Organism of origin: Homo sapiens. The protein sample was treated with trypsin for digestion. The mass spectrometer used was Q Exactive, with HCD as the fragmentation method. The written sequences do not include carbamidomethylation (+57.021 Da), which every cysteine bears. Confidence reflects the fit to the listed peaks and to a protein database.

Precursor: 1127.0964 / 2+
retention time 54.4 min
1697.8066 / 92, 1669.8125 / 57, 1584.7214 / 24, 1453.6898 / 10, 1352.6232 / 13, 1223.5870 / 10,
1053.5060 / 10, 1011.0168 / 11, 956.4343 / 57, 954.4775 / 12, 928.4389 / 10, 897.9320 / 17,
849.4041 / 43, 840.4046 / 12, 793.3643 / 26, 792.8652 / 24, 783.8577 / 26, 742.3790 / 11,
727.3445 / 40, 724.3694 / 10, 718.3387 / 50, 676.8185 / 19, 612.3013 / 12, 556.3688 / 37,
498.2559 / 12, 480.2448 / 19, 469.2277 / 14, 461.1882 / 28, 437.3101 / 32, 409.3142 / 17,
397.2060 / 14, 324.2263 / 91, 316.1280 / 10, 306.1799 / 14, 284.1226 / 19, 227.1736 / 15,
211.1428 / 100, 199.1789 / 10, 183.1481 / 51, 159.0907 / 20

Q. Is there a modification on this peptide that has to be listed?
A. None.

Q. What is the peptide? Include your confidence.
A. CGSRPPPGFPGLETMLPLLLT (prob. 99%)

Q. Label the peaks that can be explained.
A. y5 = 556.3688 | b4 = 461.1882 | b9 = 956.4343 | b12 = 1223.5870 | b12 2+ = 612.3013 | b13 = 1352.6232 | b13 2+ = 676.8185 | b14 = 1453.6898 | b14 2+ = 727.3445 | b15 = 1584.7214 | b15 2+ = 792.8652 | b16 = 1697.8066 | b16 2+ = 849.4041 | b17 2+ = 897.9320 | b18 2+ = 954.4775 | b19 2+ = 1011.0168 | b14-H2O 2+ = 718.3387 | b15-H2O 2+ = 783.8577 | b16-H2O 2+ = 840.4046 | a9 = 928.4389 | a16 = 1669.8125 | int. LP-CO = 183.1481 | int. LL-CO = 199.1789 | int. LP = 211.1428 | int. LL = 227.1736 | int. LPL = 324.2263 | int. PGLE = 397.2060 | int. LPLL = 437.3101 | int. PGLET = 498.2559 | b15 2+ iso1 = 793.3643